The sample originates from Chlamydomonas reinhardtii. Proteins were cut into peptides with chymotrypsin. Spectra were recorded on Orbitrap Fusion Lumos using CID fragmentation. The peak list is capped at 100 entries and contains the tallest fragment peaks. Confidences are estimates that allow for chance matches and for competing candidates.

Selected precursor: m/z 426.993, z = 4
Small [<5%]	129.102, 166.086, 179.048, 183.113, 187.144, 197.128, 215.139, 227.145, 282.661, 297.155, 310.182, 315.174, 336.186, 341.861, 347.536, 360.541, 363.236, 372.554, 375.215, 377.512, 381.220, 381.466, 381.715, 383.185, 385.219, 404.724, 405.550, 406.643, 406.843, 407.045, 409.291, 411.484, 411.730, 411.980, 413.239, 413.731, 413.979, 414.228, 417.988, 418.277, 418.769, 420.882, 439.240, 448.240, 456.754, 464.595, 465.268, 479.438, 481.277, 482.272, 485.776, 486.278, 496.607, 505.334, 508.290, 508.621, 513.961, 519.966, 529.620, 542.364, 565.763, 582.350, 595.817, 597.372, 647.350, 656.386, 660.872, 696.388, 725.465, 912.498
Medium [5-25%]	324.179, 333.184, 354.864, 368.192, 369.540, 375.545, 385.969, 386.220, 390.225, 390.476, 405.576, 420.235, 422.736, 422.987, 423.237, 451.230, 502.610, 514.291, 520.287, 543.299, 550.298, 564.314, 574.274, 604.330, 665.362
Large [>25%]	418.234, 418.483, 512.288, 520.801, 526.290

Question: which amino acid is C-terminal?
Phenylalanine (F).

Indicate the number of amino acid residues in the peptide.
Its length is 15 residues.

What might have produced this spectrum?
KANAIGRNSKTIREF
Estimated confidence: 0.99

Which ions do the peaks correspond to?
166.086 = y1, 451.230 = y3, 564.314 = y4, 282.661 = y4(2+), 665.362 = y5, 333.184 = y5(2+), 604.330 = y10(2+), 660.872 = y11(2+), 696.388 = y12(2+), 464.595 = y12(3+), 502.610 = y13(3+), 526.290 = y14(3+), 385.219 = b4, 413.239 = b8(2+), 912.498 = b9, 456.754 = b9(2+), 520.801 = b10(2+), 347.536 = b10(3+), 381.220 = b11(3+), 513.961 = b14(3+), 647.350 = y5-H2O, 324.179 = y5-H2O(2+), 595.817 = y10-NH3(2+), 183.113 = b2-NH3, 297.155 = b3-NH3, 368.192 = b4-NH3, 481.277 = b5-NH3, 404.724 = b8-NH3(2+), 448.240 = b9-NH3(2+), 512.288 = b10-NH3(2+), 422.736 = precursor-NH3(4+), 187.144 = int TI-CO, 197.128 = int TI-H2O, 215.139 = int TI, 486.278 = int RNSK, 422.987 = precursor-NH3(4+) iso1, 423.237 = precursor-NH3(4+) iso2

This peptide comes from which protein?
Proteasome subunit alpha type (CHLRE_01g030850v5, A8HQI6), residues 159 to 173.

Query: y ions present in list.
y1, y3, y4, y5, y10, y11, y12, y13 and y14.